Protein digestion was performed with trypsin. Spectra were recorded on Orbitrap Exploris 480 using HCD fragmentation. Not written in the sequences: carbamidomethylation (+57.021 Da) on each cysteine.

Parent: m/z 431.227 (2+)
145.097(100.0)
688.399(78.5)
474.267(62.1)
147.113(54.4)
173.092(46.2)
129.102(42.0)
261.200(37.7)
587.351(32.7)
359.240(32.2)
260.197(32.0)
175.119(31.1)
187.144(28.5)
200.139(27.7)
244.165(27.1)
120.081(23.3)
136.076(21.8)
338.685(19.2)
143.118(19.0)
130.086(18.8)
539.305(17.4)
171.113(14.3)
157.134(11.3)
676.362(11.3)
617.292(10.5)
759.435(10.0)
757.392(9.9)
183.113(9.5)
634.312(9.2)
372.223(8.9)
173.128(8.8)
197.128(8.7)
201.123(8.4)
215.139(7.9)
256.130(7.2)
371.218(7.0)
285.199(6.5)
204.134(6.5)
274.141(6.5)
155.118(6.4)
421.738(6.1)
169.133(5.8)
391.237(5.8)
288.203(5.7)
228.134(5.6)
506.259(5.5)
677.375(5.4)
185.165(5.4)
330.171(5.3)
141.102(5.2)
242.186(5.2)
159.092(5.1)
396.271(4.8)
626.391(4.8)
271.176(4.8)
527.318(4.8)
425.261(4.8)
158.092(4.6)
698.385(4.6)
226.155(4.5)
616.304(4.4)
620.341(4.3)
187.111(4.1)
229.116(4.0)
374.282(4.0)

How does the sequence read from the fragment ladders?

Precursor (2+) at m/z 431.227: neutral mass 860.439 Da.

y ions: C-terminus first, starting mass water plus a proton (19.018):
y1 147.113: +128.095 = K
y2 244.165: +97.052 = P
y3 391.237: +147.072 = F
y4 506.259: +115.022 = D
y5 634.312: +128.053 = Q
From the final y ion to the whole peptide (MH+): 227.13 = a gap that fits A + R, or L/I + N, or Q + V (order open)

Reading, N- to C-terminus: <gap 227.13>QDFPK (unresolved stretches are given as masses).

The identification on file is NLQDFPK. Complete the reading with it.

NL weighs 227.127, for the gap of 227.13.
Peptide mass: 860.439 Da (calculated).

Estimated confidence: probable, 95%
Peak labels: 120.081: Imm-F | 129.102: y1-H2O | 130.086: y1-NH3 | 147.113: y1 | 200.139: a2 | 226.155: y2-H2O | 228.134: b2 | 244.165: y2 | 391.237: y3 | 506.259: y4 | 616.304: y5-H2O | 617.292: y5-NH3 | 634.312: y5